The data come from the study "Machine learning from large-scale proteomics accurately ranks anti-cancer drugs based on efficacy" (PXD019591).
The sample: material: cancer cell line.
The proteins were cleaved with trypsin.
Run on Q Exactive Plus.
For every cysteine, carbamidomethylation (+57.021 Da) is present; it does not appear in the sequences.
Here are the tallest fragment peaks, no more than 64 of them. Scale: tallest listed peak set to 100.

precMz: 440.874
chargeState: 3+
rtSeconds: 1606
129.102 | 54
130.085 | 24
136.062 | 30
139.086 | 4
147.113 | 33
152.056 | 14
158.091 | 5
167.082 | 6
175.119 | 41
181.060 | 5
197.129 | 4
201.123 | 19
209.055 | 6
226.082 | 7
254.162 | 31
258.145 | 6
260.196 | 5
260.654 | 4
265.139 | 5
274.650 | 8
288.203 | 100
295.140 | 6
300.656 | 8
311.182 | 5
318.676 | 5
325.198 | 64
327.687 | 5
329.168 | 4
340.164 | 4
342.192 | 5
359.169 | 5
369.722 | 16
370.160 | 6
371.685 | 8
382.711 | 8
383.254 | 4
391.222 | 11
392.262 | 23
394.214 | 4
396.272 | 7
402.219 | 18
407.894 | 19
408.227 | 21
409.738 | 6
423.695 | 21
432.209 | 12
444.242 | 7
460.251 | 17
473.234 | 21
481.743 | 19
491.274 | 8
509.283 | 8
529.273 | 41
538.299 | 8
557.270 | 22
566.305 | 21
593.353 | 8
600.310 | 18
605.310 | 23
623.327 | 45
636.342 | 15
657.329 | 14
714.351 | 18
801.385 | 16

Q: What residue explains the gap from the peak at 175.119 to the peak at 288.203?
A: The peaks are 113.084 apart, matching leucine or isoleucine (L/I) with residue mass 113.084.

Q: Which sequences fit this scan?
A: {"RPAPSGGAS(ph)GDLR": 0.99}

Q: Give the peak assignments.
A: 158.091: y1-NH3 | 175.119: y1 | 254.162: b2 | 265.139: y5-H3PO4 2+ | 274.650: b6-H2O 2+ | 288.203: y2 | 300.656: y6-H3PO4 2+ | 325.198: b3 | 329.168: y7-H3PO4 2+ | 460.251: y4 | 491.274: b5-H2O | 509.283: b5 | 529.273: y5-H3PO4 | 566.305: b6 | 600.310: y6-H3PO4 | 605.310: b7-H2O | 623.327: b7 | 657.329: y7-H3PO4 | 714.351: y8-H3PO4 | 801.385: y9-H3PO4

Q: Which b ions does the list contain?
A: b2, b3, b5, b6 and b7.